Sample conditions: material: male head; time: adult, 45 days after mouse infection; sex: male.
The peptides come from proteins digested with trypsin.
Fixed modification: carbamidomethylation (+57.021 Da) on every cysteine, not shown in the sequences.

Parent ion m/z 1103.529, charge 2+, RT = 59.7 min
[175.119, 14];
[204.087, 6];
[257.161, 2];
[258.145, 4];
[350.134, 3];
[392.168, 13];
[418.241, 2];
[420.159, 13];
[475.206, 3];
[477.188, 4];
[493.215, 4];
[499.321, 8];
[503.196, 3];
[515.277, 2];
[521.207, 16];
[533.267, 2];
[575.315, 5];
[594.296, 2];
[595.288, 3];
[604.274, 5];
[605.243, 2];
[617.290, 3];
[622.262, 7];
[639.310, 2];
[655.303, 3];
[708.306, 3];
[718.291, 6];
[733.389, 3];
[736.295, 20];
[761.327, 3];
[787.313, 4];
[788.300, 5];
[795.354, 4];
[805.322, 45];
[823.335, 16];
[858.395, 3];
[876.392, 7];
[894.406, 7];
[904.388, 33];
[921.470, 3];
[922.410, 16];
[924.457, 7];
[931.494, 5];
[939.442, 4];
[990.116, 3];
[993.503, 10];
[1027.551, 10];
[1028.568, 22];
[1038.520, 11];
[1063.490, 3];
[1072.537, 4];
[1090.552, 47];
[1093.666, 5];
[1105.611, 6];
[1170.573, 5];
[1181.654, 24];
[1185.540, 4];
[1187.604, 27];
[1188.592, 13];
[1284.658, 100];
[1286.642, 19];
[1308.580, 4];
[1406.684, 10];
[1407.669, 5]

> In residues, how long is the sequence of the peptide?
It has 21 residues.

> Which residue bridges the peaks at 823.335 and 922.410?
Between the peaks lies a gap of 99.075, matching valine (V), for which the residue mass is 99.068.

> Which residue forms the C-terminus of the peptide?
It is lysine (K).

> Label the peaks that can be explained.
575.315 y5 | 733.389 y7 | 993.503 y9 | 1090.552 y10 | 1187.604 y11 | 594.296 y11²⁺ | 1284.658 y12 | 420.159 b4 | 521.207 b5 | 622.262 b6 | 736.295 b7 | 823.335 b8 | 922.410 b9 | 257.161 y2-H2O | 258.145 y2-NH3 | 1072.537 y10-H2O | 1170.573 y11-NH3 | 503.196 b5-H2O | 605.243 b6-NH3 | 718.291 b7-H2O | 805.322 b8-H2O | 904.388 b9-H2O | 858.395 b17-NH3²⁺ | 392.168 a4 | 493.215 a5 | 708.306 a7 | 894.406 a9 | 617.290 int(PPYSAT) | 639.310 int(PPPPYS)

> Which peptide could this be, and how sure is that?
[-17.0265]-QGNHTTNSVPPPPYSATQAQK - very high

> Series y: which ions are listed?
y5, y7, y9, y10, y11 and y12.

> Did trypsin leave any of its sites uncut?
No.

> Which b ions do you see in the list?
b4, b5, b6, b7, b8 and b9.